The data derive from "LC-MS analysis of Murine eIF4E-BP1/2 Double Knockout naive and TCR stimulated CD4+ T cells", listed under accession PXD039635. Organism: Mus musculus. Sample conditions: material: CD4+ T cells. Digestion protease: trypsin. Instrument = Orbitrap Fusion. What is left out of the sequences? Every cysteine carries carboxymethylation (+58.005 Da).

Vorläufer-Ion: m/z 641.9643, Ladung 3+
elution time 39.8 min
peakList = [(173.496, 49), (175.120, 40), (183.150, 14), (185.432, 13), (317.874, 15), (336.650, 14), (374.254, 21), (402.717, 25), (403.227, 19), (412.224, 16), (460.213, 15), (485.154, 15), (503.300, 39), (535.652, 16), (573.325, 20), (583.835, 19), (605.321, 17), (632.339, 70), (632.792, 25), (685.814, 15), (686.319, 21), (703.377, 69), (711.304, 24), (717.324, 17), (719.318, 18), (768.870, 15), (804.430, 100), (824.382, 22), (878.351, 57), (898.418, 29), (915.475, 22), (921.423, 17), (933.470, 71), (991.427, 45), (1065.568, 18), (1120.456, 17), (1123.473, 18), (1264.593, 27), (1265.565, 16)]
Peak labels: y1 = 175.120; y3 = 374.254; y7^2 = 402.717; y4 = 503.300; y5 = 632.339; y11^2 = 632.792; y6 = 703.377; b13^2 = 711.304; b7 = 717.324; y7 = 804.430; b8 = 878.351; y8 = 933.470; b9 = 991.427; b10 = 1120.456; y11 = 1264.593
Top candidate: KMEDGVGCLETAEEAKR (0.99)
Chemical formula: C77H130N22O31S2; Monoisotopic mass: 1922.8714 Da; Share of listed intensity explained: 59%; Bond coverage: 10 of 16; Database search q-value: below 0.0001